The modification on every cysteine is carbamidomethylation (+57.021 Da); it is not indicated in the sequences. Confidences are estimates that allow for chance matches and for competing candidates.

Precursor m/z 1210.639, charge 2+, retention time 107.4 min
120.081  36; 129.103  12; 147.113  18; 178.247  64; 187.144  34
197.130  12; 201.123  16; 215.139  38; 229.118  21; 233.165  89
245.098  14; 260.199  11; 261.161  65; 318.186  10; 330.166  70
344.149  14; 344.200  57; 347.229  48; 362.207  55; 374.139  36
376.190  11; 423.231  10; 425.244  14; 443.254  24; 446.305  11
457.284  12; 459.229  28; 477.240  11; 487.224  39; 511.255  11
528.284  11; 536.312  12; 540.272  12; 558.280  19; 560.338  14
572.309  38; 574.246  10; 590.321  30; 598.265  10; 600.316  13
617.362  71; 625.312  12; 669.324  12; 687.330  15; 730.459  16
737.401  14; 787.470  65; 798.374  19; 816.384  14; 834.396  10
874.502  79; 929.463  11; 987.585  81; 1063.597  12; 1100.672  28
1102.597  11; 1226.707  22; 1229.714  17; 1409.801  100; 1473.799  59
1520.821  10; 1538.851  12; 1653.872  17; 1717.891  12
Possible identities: {"FITLDLDEPM[+15.9949]EILSGLGNVSLK": "confident, 99%"}
Modified residues: oxidation on M10
Theoretical neutral mass: 2419.2556 Da
Share of listed intensity explained: 77%
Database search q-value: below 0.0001
Observed mass: 2419.263 Da
Ion assignments: 1409.80 (y14-CH4SO) | 233.17 (a2) | 987.59 (y10) | 874.50 (y9) | 617.36 (y6) | 330.17 (internal-TLD) | 787.47 (y8) | 261.16 (b2) | 1473.80 (y14) | 344.20 (b3-H2O) | 362.21 (b3) | 347.23 (y3) | 487.22 (internal-PM[+15.9949]EI) | 215.14 (internal-IT) | 572.31 (b5-H2O) | 120.08 (immonium F) | 374.14 (internal-EPM[+15.9949]) | 187.14 (internal-IT-CO) | 590.32 (b5) | 1100.67 (y11) | 443.25 (internal-ITLD) | 229.12 (internal-LD) | 147.11 (y1) | 1653.87 (y16-CH4SO) | 1229.71 (y12) | 201.12 (internal-LS) | 344.15 (internal-DLD) | 245.10 (internal-PM[+15.9949]) | 737.40 (y14++) | 560.34 (y5) | 1717.89 (y16) | 457.28 (b4-H2O) | 129.10 (y1-H2O) | 1538.85 (y15-CH4SO) | 197.13 (internal-IT-H2O) | 260.20 (y2) | 446.31 (y4) | 929.46 (b8-H2O)

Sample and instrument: Sample organism: Moorella thermoacetica ATCC 39073. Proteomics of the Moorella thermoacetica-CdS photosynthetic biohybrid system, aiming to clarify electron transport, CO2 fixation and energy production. Sample conditions: strain: ATCC 39073. Protein cleavage by trypsin. MS2 spectra: HCD, acquired on Orbitrap Fusion Lumos.